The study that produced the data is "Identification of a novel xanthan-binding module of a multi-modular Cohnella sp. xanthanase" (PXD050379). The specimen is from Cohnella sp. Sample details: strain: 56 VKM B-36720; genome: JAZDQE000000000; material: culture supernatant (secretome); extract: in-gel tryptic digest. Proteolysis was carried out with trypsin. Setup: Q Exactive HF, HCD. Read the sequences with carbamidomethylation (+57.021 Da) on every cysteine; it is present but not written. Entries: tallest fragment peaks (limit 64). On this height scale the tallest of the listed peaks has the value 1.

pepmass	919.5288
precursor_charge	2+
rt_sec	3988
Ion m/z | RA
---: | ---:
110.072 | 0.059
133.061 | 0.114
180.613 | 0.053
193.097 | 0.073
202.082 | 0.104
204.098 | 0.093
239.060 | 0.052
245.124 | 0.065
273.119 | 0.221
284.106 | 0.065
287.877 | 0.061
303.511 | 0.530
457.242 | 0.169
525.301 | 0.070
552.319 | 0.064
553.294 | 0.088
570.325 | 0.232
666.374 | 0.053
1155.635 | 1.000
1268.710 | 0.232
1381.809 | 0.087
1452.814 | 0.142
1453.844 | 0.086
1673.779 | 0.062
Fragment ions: 1155.635 y11; 1268.710 y12; 1381.809 y13; 1452.814 y14; 202.082 b2; 273.119 b3; 457.242 b5; 570.325 b6; 552.319 b6-H2O; 553.294 b6-NH3; 666.374 b7-NH3; 245.124 a3
Leading candidate: NSAIALLPAAILAESEVR
Assignment confidence: 0.90
Other contenders: none
Mods: none
Monoisotopic mass: 1837.0309 Da
Error: +6.6 ppm
Explained intensity: 65%
Backbone bonds with an ion: 6 of 17
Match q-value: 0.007
Order not fixed by the main ion series: N1-S2, P8-R18